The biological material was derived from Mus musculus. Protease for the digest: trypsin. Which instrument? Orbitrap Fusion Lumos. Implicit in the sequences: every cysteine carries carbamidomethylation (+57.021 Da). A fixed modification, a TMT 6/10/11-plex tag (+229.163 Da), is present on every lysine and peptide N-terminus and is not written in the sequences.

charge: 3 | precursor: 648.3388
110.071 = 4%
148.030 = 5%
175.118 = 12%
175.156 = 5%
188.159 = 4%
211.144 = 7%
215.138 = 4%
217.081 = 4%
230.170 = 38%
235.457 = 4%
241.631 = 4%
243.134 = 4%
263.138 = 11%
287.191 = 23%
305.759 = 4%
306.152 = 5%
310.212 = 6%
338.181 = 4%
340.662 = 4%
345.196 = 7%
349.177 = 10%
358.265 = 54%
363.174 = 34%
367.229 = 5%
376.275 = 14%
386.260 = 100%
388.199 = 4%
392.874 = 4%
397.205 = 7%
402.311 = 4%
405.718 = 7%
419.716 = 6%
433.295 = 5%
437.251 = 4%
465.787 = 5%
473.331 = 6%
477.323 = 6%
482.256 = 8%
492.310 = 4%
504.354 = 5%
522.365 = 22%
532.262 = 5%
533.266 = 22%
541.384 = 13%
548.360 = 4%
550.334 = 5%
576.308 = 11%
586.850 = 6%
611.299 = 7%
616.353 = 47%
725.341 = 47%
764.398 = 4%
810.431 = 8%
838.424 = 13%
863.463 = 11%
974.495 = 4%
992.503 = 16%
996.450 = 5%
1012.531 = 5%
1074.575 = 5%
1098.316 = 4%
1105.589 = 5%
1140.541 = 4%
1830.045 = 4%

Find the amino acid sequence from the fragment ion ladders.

The uncharged mass of the precursor at m/z 648.3388 (3+) is 1941.995 Da.

From a start of water plus a proton (19.018), the y ions read from the C-terminal end:
y1 175.118: +156.100 = R
y2 338.181: +163.063 = Y
y3 437.251: +99.070 = V
y4 550.334: +113.083 = L/I
y ion 863.463: +313.129 = a gap (residues unknown)
y ion 992.503: +129.040 = E
y ion 1105.589: +113.086 = L/I
Spacing between the final y ion and MH+: 837.41 = a gap (residues unknown)

Starting from a proton (1.007), the b series reads from the N-terminus:
b1 367.229: +366.222 = H with the terminal +229.16
b2 482.256: +115.027 = D
b3 611.299: +129.043 = E
b4 725.341: +114.042 = N
b5 838.424: +113.083 = L/I

These steps get as far as HDENLLE<gap 313.129>LVYR, leaving the gaps open. Mass does not tell L from I, so L stands for either.

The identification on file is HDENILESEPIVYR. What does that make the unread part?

313.129 Da is SEP, whose residues add up to 313.127.
The whole peptide comes to 1942.000 Da, against 1941.995 measured.

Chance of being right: 0.99
Explained peaks: 110.07: imm H, 175.12: y1+, 230.17: intact tag, 241.63: b2++, 306.15: b3++, 310.21: PIV internal, 338.18: y2+, 363.17: b4++, 367.23: b1+, 419.72: b5++, 437.25: y3+, 482.26: b2+, 532.26: b7-NH3++, 550.33: y4+, 611.30: b3+, 725.34: b4+, 810.43: a5+, 838.42: b5+, 863.46: y7+, 974.50: y8-H2O+, 992.50: y8+, 1105.59: y9+